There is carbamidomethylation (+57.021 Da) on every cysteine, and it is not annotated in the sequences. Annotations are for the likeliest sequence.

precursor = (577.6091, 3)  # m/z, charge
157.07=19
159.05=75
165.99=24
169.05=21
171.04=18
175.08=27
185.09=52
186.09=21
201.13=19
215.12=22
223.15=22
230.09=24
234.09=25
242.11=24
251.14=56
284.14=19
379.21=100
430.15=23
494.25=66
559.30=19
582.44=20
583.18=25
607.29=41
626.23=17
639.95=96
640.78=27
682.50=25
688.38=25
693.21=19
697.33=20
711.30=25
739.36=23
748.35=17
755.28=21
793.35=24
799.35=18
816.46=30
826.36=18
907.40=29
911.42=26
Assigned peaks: imm W 159.05, y1 185.09, a2 223.15, b4^2 or b2-17 234.09, y2 242.11, b2 251.14, y3 379.21, y4 494.25, y5 607.29, b6-18 693.21, b6 711.30, y6 793.35, y7 907.40
Assignment: LHTDDELNWLDHGR[Label:13C(6)15N(4)] - 99%
Modifications: a heavy SILAC label on R14 | Molecular formula: C68[13C]6H109N19[15N]4O25 | Intensity explained: 46% | Species: Homo sapiens | Measured neutral mass: 1729.805 Da

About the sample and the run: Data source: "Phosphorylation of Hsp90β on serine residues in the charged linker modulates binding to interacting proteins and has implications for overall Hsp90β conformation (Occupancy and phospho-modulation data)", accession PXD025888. The sample analysed here came from Homo sapiens. Data were collected on Orbitrap Fusion. Fragment m/z values are accurate only to about 0.5.